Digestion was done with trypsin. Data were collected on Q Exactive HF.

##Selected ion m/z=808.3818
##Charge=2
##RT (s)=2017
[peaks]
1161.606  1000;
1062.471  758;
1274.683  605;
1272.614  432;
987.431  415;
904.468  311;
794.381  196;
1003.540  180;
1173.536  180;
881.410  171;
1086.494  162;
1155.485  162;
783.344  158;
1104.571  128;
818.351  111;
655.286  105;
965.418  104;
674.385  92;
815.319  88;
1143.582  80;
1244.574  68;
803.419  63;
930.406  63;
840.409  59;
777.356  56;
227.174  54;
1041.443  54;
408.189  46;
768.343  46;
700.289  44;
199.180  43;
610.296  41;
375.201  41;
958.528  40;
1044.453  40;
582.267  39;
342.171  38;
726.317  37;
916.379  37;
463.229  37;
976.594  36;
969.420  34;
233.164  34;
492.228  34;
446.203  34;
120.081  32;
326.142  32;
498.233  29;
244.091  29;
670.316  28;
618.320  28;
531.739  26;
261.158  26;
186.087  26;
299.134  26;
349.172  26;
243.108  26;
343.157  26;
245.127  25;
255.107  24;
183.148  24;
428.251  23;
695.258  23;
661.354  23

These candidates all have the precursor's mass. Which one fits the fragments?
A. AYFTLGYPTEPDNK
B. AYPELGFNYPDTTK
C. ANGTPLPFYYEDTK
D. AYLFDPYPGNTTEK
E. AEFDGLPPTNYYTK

Answer: C
The b and y ion matches total 1 for A, 0 for B, 9 for C, 1 for D and 0 for E.

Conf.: 0.99
Assigned peaks:
492.228: y_4
655.286: y_5
818.351: y_6
965.418: y_7
1062.471: y_8
531.739: y_8^2
1272.614: y_10
186.087: b_2
243.108: b_3
1044.453: y_8-18
326.142: b_4-18
408.189: internal PFY
618.320: internal PLPFY
700.289: internal PFYYE
815.319: internal PFYYED
120.081: imm. F